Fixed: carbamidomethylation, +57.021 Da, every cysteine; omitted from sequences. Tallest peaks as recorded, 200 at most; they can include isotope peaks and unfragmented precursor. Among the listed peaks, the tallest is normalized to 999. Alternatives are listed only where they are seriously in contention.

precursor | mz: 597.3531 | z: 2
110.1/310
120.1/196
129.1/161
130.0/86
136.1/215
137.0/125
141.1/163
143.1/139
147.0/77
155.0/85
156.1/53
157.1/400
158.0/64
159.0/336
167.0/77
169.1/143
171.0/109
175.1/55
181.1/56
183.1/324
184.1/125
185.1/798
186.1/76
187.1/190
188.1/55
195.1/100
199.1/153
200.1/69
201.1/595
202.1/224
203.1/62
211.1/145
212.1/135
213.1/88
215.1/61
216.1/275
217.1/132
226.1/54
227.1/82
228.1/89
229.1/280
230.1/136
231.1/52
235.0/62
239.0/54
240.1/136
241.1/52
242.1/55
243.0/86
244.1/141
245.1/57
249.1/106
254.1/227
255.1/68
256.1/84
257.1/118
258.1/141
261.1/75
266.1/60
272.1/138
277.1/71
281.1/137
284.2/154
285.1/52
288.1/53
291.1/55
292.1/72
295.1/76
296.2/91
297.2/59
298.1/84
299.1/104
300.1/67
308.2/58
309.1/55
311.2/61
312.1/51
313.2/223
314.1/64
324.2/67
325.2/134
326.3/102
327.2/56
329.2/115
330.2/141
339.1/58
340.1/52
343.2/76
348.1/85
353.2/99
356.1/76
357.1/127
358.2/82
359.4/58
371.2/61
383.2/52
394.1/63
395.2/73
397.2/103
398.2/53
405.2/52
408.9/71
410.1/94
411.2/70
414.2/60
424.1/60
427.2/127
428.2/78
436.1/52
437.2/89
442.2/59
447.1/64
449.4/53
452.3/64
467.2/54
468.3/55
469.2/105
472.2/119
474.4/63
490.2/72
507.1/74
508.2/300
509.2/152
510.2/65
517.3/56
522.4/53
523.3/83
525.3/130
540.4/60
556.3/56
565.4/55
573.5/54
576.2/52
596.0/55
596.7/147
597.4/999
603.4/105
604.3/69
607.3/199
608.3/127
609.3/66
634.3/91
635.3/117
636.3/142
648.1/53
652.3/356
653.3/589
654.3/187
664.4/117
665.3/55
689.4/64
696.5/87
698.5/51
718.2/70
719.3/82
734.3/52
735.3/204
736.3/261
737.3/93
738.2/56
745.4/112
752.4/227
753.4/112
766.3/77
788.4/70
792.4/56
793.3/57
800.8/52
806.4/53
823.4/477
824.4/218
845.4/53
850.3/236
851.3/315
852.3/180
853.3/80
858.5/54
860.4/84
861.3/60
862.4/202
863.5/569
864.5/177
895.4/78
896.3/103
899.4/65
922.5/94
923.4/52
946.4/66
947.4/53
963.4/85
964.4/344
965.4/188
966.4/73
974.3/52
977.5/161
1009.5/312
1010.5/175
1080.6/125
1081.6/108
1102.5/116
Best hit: IASVAVQQIEK[Label:13C(6)15N(2)], probability 0.99
Molecular formula: C46[13C]6H92N12[15N]2O17
Monoisotopic mass: 1192.6907 Da
Mass error: +0.8 ppm
Intensity explained: 25%
Bond coverage: 10 of 10
Protein's organism: Homo sapiens
Precursor neutral mass: 1192.692 Da
Peak identities:
185.1 → b2
653.3 → y5
823.4 → y7
157.1 → a2
652.3 → b7-17
1009.5 → y9
508.2 → y4-17
254.1 → b3-18
752.4 → y6
824.4 → y7 isotope
654.3 → y5 isotope
1010.5 → y9 isotope
284.2 → y2
244.1 → a3
272.1 → b3
525.3 → y4
1080.6 → y10
753.4 → y6 isotope
1081.6 → y10 isotope
397.2 → y3
353.2 → b4-18
922.5 → y8
155.0 → y1
523.3 → b6-18
167.0 → b2-18
343.2 → a4
371.2 → b4
266.1 → y2-18
414.2 → a5
442.2 → b5
806.4 → y7-17
734.3 → y6-18
923.4 → y8 isotope

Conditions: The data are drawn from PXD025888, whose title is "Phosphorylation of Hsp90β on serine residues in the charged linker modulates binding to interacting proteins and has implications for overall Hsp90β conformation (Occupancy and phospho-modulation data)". The sample material stems from Homo sapiens. The data come from Orbitrap Fusion. Fragment tolerance: 0.5 m/z.